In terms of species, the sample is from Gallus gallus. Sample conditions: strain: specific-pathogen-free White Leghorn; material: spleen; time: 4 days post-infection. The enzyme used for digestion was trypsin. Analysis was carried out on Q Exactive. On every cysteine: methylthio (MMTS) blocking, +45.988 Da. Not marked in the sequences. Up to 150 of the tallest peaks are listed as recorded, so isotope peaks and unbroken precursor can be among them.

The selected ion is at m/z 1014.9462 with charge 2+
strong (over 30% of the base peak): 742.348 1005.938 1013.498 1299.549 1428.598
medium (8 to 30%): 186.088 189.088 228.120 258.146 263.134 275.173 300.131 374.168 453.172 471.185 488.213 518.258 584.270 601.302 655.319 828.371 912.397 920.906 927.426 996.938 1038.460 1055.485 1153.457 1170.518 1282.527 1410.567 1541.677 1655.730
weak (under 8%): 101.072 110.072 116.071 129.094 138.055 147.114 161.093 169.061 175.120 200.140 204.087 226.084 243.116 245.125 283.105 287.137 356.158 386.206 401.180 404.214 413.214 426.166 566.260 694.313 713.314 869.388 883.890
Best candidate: STGQNLEEDQGQSHNEQK
Confidence: 0.99
Mods: none
Formula: C79H125N27O36
Monoisotopic mass: 2027.8781 Da
Mass error: -0.1 ppm
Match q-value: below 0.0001
Source protein: GrpE protein homolog (GRPEL1, Q5ZHV6)
Organism: Gallus gallus
Ion assignments: 1428.60 y12 | 1005.94 precursor-H2O²⁺ | 1299.55 y11 | 742.35 y6 | 927.43 y8 | 1038.46 y9-NH3 | 1170.52 y10 | 518.26 y4 | 1541.68 y13 | 1055.49 y9 | 1410.57 y12-H2O | 189.09 b2 | 1655.73 y14 | 655.32 y5 | 920.91 y16²⁺ | 471.19 b5-NH3 | 1282.53 y11-NH3 | 584.27 b6-NH3 | 601.30 b6 | 912.40 y16-NH3²⁺ | 828.37 y14²⁺ | 488.21 b5 | 374.17 b4 | 186.09 internal GQ | 300.13 internal GQN | 258.15 y2-NH3 | 275.17 y2 | 386.21 y3-H2O | 883.89 y15-NH3²⁺ | 101.07 Imm-Q | 713.31 b7-NH3 | 287.14 internal TGQ | 413.21 internal GQNL | 161.09 a2 | 356.16 b4-H2O | 110.07 Imm-H | 404.21 y3 | 401.18 internal TGQN | 147.11 y1